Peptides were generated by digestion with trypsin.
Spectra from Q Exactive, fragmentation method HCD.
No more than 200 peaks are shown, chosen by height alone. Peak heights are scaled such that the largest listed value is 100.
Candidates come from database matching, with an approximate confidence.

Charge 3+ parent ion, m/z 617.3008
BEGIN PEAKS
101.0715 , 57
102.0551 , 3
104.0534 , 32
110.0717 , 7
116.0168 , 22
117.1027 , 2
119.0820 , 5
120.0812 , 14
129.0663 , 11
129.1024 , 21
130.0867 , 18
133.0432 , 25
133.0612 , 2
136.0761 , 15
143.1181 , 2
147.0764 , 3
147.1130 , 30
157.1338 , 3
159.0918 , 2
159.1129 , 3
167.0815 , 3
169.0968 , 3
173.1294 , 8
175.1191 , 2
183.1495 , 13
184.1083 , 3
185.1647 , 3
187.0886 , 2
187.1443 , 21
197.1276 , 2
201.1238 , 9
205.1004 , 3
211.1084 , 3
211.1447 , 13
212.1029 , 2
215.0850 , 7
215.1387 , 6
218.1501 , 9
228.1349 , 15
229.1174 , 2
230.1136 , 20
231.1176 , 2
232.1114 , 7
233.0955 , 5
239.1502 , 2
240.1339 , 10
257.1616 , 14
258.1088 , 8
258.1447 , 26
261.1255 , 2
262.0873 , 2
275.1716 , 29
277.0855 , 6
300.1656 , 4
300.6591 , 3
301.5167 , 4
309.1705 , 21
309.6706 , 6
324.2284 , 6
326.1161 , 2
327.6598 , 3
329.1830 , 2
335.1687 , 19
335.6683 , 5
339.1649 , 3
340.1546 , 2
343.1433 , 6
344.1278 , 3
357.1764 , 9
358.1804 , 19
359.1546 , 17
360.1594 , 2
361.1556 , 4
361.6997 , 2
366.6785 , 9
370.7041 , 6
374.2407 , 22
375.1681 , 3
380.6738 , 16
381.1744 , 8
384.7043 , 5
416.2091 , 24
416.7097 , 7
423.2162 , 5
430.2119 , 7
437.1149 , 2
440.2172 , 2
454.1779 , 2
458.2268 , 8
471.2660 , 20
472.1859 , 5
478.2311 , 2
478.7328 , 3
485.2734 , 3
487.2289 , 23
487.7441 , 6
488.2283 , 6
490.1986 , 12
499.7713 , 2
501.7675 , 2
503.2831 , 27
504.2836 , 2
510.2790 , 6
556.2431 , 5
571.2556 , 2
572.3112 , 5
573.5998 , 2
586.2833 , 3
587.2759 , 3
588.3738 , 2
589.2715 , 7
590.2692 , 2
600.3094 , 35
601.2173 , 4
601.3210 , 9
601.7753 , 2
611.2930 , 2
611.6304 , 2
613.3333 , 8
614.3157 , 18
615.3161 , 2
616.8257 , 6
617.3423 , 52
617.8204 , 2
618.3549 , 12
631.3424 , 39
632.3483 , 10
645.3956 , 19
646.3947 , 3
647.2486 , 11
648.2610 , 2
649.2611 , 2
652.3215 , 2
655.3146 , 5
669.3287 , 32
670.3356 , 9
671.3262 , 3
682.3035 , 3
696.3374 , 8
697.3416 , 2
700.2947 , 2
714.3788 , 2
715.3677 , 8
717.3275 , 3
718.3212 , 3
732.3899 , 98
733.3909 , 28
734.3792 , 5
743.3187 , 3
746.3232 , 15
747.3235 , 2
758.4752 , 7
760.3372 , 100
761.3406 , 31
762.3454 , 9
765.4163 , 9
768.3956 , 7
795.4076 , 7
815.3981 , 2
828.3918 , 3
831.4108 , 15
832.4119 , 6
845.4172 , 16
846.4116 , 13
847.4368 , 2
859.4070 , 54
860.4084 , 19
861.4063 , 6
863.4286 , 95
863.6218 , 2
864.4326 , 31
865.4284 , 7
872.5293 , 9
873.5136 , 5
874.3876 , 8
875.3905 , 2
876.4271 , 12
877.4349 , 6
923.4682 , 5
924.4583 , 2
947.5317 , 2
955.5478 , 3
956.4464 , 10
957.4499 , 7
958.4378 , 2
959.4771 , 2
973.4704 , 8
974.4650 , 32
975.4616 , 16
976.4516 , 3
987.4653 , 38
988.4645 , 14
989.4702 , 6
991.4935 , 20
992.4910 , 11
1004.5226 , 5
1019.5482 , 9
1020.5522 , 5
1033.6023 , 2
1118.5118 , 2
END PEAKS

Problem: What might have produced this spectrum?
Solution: LPLM[Oxidation]EC[Carbamidomethyl]VQMTQEVQK - strong, 95%

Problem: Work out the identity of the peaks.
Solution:
m/z 101.0715: Q immonium
m/z 102.0551: E immonium
m/z 104.0534: M immonium
m/z 129.1024: y1-H2O
m/z 130.0867: y1-NH3
m/z 133.0432: C(cam) immonium
m/z 147.1130: y1
m/z 183.1495: a2
m/z 201.1238: EV-CO internal
m/z 205.1004: MT-CO internal
m/z 211.1084: EV-H2O internal
m/z 211.1447: b2
m/z 212.1029: TQ-H2O internal
m/z 215.0850: MT-H2O internal
m/z 228.1349: VQ internal
m/z 229.1174: EV internal
m/z 230.1136: TQ internal
m/z 231.1176: TQ internal iso1
m/z 233.0955: MT internal
m/z 257.1616: y2-H2O
m/z 258.1088: QE internal
m/z 258.1447: y2-NH3
m/z 261.1255: LM[Oxidation] internal
m/z 275.1716: y2
m/z 277.0855: M[Oxidation]E internal
m/z 324.2284: b3
m/z 339.1649: QEV-H2O internal
m/z 343.1433: QMT-H2O internal
m/z 357.1764: QEV internal
m/z 358.1804: PLM[Oxidation] internal
m/z 359.1546: TQE internal
m/z 360.1594: TQE internal iso1
m/z 361.1556: QMT internal
m/z 374.2407: y3
m/z 423.2162: y7-H2O 2+
m/z 437.1149: M[Oxidation]EC[Carbamidomethyl] internal
m/z 458.2268: TQEV internal
m/z 471.2660: b4
m/z 485.2734: y4-H2O
m/z 490.1986: MTQE internal
m/z 503.2831: y4
m/z 504.2836: y4 iso1
m/z 572.3112: a5
m/z 600.3094: b5
m/z 611.2930: precursor-H2O 3+
m/z 611.6304: precursor-H2O 3+ iso1
m/z 613.3333: y5-H2O
m/z 614.3157: y5-NH3
m/z 615.3161: y5-NH3 iso1
m/z 631.3424: y5
m/z 632.3483: y5 iso1
m/z 696.3374: b6-CH4SO
m/z 697.3416: b6-CH4SO iso1
m/z 714.3788: y6-H2O
m/z 715.3677: y6-NH3
m/z 732.3899: y6
m/z 733.3909: y6 iso1
m/z 746.3232: PLM[Oxidation]EC[Carbamidomethyl]V internal
m/z 747.3235: PLM[Oxidation]EC[Carbamidomethyl]V internal iso1
m/z 760.3372: b6
m/z 761.3406: b6 iso1
m/z 762.3454: b6 iso2
m/z 795.4076: b7-CH4SO
m/z 831.4108: a7
m/z 832.4119: a7 iso1
m/z 845.4172: y7-H2O
m/z 859.4070: b7
m/z 860.4084: b7 iso1
m/z 861.4063: b7 iso2
m/z 863.4286: y7
m/z 864.4326: y7 iso1
m/z 865.4284: y7 iso2
m/z 923.4682: b8-CH4SO
m/z 959.4771: a8
m/z 973.4704: y8-H2O
m/z 974.4650: y8-NH3
m/z 975.4616: y8-NH3 iso1
m/z 987.4653: b8
m/z 988.4645: b8 iso1
m/z 989.4702: b8 iso2
m/z 991.4935: y8
m/z 992.4910: y8 iso1
m/z 1118.5118: b9